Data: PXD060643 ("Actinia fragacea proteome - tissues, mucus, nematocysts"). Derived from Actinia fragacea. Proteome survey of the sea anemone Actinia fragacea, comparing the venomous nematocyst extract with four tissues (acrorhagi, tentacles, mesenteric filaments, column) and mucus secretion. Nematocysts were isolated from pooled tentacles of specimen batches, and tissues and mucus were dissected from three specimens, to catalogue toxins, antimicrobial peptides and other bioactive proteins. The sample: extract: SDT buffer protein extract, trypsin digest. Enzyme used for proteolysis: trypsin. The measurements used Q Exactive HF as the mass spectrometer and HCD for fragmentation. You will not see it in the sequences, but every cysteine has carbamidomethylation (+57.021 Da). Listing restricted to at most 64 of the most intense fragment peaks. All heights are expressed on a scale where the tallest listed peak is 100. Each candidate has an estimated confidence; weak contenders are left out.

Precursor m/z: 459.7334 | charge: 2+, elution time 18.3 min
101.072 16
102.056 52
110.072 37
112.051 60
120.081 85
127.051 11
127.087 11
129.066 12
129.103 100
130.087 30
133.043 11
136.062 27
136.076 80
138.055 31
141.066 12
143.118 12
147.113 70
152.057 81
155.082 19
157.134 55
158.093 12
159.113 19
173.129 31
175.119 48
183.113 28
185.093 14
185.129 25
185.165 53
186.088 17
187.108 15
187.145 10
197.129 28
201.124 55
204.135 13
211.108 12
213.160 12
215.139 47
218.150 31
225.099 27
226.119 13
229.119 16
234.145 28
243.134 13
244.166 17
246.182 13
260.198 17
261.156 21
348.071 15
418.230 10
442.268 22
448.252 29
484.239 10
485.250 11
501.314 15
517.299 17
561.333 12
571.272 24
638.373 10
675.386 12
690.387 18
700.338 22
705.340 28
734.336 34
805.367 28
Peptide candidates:
- LAYSSYSK [high, 99%]
Precursor error: +3.0 ppm
Neutral mass: 917.452 Da
Peptide ends: one end was not made by the enzyme
Order not shown by the fragments: S5-Y6
Fragment assignments: 129.103 is y(1)-18, 130.087 is y(1)-17, 136.076 is Y immonium, 147.113 is y(1), 157.134 is a(2), 185.129 is b(2), 234.145 is y(2), 484.239 is y(4), 571.272 is y(5), 734.336 is y(6), 805.367 is y(7)